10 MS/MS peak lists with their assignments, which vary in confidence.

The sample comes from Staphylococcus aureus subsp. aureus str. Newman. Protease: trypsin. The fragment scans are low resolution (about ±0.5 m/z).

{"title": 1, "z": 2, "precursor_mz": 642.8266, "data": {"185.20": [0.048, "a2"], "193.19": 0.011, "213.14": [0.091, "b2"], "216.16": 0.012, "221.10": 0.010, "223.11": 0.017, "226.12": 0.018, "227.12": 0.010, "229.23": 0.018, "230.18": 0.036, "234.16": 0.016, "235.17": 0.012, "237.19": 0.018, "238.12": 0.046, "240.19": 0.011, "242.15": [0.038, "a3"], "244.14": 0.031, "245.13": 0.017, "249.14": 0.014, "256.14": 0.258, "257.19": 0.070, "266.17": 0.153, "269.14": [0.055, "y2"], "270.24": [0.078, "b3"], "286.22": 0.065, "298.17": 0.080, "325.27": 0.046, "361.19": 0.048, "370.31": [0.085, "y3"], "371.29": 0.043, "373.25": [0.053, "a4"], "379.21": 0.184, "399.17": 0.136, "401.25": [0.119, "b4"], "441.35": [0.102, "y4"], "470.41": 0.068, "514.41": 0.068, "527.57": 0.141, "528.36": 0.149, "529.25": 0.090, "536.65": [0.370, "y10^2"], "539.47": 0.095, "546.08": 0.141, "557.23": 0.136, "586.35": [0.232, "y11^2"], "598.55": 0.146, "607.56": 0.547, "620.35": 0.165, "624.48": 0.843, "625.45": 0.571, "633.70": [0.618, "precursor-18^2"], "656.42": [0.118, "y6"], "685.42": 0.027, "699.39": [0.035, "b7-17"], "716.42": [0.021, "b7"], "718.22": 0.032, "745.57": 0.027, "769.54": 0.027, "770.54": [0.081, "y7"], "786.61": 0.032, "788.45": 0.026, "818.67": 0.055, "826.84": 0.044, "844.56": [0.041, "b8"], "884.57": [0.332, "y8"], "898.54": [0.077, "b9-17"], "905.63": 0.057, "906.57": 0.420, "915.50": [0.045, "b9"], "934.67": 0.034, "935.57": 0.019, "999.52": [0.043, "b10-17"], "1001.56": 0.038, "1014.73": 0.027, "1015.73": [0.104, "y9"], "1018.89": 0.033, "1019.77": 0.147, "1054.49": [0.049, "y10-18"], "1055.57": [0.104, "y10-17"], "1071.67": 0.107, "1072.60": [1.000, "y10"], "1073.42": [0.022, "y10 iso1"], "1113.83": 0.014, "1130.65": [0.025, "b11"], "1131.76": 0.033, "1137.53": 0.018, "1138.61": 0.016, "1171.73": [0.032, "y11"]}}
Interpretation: IVGMNNSQATNK(+8.01) [confident]
PTMs: a heavy SILAC label on K12
Precursor error: +0.2 ppm
Backbone bonds with an ion: 11 of 11

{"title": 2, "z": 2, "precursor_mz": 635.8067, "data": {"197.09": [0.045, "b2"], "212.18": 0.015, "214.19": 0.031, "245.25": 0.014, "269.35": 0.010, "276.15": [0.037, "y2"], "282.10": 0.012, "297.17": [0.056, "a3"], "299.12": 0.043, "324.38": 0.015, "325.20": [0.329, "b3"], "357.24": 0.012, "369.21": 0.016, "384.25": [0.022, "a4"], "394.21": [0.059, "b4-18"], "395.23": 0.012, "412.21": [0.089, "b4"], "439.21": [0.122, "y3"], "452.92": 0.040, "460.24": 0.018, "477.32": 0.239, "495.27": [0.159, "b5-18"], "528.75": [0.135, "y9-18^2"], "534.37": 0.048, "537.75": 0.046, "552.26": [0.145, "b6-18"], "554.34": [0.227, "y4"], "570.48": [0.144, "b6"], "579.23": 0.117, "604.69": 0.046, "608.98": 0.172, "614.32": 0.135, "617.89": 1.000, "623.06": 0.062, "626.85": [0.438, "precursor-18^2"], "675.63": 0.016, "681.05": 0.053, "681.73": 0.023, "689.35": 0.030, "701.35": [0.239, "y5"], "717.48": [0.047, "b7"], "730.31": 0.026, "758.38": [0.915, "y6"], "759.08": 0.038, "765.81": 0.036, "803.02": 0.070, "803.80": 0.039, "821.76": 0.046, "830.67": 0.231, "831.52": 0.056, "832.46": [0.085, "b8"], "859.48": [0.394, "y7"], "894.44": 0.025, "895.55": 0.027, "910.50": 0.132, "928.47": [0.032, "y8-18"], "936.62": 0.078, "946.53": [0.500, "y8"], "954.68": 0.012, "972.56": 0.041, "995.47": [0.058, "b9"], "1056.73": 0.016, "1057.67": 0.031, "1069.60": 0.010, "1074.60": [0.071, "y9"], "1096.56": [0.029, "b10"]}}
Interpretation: (+26.02)-LGQSTGFDYTR [fairly confident]
PTMs: an acetaldehyde adduct on the N-terminus
Precursor error: -0.1 ppm
Backbone bonds with an ion: 9 of 10

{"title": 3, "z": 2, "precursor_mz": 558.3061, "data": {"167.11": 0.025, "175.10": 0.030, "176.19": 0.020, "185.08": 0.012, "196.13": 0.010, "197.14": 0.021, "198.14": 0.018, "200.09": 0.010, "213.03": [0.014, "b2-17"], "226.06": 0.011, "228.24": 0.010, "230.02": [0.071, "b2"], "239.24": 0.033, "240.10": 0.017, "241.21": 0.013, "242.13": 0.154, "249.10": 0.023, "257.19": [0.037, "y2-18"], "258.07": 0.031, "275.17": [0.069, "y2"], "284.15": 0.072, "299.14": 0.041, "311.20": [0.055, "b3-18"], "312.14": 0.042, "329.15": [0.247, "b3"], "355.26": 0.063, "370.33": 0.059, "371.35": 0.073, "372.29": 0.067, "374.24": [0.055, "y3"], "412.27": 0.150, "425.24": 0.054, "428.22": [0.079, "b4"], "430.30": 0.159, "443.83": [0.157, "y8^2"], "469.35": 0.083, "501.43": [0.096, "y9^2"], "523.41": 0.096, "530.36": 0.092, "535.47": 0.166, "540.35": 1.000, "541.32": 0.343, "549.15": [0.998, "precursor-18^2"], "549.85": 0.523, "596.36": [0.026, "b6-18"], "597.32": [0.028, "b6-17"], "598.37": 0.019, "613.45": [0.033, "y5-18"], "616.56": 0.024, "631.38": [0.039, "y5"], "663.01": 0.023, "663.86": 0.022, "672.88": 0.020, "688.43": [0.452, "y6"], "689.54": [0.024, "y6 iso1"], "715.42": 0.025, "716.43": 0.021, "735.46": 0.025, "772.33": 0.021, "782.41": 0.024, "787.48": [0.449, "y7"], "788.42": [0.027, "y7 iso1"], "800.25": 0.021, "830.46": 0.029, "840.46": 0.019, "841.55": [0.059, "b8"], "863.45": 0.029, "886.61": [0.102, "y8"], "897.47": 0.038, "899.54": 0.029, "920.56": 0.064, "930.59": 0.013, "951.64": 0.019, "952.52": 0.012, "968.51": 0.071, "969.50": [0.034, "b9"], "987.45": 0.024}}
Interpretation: NDVVGEQVKK [confident]
PTMs: none
Precursor error: -0.5 ppm
Backbone bonds with an ion: 8 of 9

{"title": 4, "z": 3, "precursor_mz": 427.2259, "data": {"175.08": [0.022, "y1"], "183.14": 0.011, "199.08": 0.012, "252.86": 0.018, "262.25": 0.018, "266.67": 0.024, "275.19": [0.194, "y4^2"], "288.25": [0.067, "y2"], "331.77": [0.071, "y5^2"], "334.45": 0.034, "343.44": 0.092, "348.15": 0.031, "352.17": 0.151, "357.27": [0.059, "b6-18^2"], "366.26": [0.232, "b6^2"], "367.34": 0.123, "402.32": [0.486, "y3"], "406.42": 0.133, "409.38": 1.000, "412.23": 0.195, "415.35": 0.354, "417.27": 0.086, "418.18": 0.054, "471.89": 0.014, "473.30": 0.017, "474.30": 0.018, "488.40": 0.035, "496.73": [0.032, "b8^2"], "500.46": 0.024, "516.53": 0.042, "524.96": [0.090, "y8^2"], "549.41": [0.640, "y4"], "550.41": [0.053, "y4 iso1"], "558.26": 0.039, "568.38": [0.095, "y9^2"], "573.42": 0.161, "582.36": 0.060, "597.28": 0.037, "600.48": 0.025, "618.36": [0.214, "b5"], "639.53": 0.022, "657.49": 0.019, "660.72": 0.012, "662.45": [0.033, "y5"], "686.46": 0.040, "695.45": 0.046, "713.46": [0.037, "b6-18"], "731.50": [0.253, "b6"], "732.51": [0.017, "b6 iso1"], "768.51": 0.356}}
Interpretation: (+57.02)-SSKEELFNLR [leaning]

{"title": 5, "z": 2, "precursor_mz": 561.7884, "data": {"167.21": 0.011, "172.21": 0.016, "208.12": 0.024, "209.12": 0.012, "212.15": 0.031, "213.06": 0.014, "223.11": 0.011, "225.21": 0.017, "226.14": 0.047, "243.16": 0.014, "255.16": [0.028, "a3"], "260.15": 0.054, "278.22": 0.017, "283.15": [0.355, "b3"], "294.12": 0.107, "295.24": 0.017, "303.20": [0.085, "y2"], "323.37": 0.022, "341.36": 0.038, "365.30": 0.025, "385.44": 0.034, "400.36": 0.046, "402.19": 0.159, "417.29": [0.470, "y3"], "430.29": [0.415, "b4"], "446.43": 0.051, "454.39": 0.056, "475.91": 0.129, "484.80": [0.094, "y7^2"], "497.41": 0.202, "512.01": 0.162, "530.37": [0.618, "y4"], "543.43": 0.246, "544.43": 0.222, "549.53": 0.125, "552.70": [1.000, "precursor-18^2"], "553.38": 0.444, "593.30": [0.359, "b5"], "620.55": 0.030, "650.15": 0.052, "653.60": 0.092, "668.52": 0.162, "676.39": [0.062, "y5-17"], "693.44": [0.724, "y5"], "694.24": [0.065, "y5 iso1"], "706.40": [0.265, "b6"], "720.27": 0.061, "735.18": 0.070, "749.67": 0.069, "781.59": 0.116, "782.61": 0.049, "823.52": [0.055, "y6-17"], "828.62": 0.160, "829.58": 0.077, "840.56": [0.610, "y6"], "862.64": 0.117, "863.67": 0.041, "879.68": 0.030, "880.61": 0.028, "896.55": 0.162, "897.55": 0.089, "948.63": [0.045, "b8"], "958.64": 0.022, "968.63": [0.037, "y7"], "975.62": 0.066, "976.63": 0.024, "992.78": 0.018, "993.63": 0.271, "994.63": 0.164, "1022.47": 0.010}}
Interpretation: (+26.02)-AGQFYINQR [fairly confident]
PTMs: an acetaldehyde adduct on the N-terminus
Precursor error: +0.4 ppm
Backbone bonds with an ion: 7 of 8

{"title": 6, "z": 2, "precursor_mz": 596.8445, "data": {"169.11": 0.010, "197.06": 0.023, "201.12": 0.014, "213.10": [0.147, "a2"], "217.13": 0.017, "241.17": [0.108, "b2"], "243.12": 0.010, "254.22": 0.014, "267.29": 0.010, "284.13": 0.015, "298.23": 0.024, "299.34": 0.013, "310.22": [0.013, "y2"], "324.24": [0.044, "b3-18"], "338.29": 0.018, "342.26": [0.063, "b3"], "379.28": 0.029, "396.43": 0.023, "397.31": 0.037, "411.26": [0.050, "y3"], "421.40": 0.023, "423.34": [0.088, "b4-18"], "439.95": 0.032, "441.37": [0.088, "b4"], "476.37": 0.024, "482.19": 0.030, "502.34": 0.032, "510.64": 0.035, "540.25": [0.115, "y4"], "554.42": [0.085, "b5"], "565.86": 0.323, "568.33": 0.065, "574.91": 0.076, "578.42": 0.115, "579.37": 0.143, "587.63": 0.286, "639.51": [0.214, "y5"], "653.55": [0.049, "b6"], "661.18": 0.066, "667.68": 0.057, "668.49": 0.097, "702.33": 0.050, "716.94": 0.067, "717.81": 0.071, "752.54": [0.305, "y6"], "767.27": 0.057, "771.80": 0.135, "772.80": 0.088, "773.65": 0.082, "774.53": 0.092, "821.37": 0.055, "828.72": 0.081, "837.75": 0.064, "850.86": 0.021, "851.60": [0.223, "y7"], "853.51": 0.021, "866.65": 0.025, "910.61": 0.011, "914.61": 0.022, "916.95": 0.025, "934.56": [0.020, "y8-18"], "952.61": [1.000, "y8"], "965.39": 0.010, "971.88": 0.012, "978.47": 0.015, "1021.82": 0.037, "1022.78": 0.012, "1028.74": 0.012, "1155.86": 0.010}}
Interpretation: (+26.02)-TITVLVETYK [leaning]

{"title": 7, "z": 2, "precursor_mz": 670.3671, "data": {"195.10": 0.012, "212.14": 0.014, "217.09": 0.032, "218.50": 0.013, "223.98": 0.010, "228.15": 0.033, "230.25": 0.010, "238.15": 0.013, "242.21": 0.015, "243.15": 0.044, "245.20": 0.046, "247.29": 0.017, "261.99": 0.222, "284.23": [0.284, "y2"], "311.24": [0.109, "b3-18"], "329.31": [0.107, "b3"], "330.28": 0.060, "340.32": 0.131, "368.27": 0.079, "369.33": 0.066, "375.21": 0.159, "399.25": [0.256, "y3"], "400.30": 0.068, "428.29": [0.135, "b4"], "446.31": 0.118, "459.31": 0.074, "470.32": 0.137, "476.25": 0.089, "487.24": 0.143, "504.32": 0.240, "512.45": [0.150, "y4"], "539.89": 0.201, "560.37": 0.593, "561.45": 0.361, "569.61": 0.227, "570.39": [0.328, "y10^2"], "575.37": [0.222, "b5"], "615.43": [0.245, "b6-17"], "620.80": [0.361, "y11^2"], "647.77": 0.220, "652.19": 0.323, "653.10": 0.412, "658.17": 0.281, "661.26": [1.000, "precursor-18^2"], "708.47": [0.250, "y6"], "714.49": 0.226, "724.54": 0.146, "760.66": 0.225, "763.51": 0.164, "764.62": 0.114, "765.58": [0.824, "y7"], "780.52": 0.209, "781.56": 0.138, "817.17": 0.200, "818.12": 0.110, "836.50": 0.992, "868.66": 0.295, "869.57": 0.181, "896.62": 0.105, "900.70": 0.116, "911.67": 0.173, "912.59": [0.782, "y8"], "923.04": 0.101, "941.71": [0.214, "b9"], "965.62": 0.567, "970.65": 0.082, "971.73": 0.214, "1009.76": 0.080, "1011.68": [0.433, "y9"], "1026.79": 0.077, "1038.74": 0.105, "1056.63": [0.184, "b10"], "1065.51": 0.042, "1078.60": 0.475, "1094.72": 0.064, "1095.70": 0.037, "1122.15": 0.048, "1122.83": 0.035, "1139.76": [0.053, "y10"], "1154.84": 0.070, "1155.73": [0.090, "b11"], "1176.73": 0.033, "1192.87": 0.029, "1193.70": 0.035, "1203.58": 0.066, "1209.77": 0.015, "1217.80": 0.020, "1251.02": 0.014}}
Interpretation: VTQVM(+15.99)GPVIDVR(+10.01) [confident]
PTMs: oxidation on M5 and a heavy SILAC label on R12
Precursor error: -0.6 ppm
Backbone bonds with an ion: 10 of 11

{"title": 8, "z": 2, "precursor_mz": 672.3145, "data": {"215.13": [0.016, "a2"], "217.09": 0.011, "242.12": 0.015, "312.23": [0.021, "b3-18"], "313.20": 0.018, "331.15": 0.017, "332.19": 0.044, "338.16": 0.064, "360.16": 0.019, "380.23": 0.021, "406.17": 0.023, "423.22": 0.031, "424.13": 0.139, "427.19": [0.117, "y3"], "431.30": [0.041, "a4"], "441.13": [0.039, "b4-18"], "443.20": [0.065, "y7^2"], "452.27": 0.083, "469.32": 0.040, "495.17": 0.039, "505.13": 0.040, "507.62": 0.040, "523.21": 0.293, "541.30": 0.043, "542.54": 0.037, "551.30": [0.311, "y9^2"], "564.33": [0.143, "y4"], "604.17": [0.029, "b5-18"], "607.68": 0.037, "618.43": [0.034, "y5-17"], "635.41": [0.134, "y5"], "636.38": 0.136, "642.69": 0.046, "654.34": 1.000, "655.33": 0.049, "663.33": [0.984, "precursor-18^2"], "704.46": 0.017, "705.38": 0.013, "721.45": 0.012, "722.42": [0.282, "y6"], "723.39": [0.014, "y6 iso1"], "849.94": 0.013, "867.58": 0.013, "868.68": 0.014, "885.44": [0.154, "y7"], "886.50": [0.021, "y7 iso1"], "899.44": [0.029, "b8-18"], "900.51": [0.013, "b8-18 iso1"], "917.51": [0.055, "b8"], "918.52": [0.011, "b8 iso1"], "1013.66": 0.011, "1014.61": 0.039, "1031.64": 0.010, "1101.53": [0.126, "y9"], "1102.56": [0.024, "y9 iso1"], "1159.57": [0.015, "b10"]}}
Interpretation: EISEYSAHNQR(+10.01) [confident]
PTMs: a heavy SILAC label on R11
Precursor error: +0.3 ppm
Backbone bonds with an ion: 7 of 10

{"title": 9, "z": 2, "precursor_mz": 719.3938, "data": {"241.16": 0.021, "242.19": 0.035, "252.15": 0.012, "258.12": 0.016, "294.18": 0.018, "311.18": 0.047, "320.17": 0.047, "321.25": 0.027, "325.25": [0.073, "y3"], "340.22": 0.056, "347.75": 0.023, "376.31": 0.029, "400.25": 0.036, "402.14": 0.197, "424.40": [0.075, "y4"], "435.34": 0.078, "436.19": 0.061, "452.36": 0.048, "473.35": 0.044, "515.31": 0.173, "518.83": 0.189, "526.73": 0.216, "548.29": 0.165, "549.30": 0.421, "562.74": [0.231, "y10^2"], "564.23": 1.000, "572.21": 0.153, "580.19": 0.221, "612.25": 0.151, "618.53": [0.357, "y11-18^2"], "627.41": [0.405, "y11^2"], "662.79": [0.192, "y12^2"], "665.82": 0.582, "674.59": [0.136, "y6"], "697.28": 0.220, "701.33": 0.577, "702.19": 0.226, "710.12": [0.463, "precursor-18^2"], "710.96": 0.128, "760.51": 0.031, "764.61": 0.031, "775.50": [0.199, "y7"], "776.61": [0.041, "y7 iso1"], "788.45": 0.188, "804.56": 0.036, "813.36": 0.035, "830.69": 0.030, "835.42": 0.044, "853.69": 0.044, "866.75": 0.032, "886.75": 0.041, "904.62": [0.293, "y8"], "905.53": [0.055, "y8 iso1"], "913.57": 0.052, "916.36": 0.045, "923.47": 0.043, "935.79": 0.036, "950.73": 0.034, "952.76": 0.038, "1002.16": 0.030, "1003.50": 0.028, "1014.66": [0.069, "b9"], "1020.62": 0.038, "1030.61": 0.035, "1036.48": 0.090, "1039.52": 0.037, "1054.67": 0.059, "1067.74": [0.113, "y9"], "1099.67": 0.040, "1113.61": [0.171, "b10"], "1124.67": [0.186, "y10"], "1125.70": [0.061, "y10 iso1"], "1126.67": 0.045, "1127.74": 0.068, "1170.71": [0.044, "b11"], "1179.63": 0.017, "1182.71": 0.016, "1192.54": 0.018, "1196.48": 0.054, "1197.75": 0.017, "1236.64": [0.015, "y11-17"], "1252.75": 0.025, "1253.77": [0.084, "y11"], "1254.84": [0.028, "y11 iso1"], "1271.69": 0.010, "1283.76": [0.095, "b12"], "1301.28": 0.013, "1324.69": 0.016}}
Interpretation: LAEGYETHLVGIK(+8.01) [confident]
PTMs: a heavy SILAC label on K13
Precursor error: -1.7 ppm
Backbone bonds with an ion: 11 of 12

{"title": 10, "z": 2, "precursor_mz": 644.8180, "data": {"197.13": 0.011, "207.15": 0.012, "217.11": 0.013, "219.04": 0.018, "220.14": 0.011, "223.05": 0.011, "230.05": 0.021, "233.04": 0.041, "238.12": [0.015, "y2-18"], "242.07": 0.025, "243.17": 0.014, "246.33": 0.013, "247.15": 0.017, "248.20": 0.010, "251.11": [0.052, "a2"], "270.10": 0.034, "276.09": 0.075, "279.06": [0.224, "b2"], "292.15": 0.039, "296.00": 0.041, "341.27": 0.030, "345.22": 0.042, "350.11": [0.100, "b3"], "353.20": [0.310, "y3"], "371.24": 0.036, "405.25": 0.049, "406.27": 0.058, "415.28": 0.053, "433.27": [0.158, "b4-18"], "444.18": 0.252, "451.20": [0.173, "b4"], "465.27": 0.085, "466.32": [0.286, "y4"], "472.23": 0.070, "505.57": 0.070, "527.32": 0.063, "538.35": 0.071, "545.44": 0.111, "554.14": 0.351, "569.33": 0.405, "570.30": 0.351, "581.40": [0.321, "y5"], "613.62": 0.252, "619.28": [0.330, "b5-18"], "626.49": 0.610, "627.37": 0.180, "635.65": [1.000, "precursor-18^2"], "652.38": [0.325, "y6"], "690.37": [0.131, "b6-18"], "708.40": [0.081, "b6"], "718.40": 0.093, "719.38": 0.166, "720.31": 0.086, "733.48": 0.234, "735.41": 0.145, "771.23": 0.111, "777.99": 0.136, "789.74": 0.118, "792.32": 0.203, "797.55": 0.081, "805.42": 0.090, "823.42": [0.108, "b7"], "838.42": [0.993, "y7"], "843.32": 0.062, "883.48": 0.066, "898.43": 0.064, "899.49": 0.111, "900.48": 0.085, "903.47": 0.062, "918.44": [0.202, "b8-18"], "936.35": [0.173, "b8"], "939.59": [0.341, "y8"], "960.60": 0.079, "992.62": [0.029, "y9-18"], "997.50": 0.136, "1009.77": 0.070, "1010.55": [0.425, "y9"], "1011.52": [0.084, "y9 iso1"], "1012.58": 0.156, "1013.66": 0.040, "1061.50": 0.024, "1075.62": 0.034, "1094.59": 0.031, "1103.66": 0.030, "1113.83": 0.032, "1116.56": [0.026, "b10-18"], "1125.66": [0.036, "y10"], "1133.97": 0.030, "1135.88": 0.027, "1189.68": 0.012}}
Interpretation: YDATWADLPTK(+8.01) [confident]
PTMs: a heavy SILAC label on K11
Precursor error: -0.9 ppm
Backbone bonds with an ion: 8 of 10